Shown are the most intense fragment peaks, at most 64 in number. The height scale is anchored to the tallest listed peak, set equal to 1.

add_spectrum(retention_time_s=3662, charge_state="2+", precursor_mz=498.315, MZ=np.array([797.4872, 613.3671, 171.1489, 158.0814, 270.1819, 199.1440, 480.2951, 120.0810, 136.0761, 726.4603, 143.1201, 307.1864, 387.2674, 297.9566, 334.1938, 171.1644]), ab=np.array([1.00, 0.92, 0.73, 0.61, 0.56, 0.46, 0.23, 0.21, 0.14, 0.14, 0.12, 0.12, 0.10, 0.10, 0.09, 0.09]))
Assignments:
* 171.1489 = a2
* 199.1440 = b2
* 270.1819 = b3
* 307.1864 = y5 2+
* 387.2674 = y3
* 613.3671 = y5
* 797.4872 = y7
Rank 1: VVALPEVLR
Match confidence: confident
Elemental formula: C46H82N12O12 | Monoisotopic mass: 994.6175 Da | Explained intensity: 69% | Bond coverage: 4 of 8 | Neutral mass: 994.615 Da | Order taken from the database: P5-E6, V7-R9

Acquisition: Species listed for the study: Lathyrus oleraceus and Aspergillus oryzae RIB40. The study asks how spore inoculum size affects solid-state fermentation of whole yellow pea by Aspergillus oryzae, grown for 7 days. Aqueous extracts of colonized peas from different inoculum sizes were compared by secretome proteomics, alongside enzyme assays, colonization, biomass loss and sporulation. Digestion enzyme: trypsin. Tandem mass spectra were obtained on Orbitrap Exploris 480.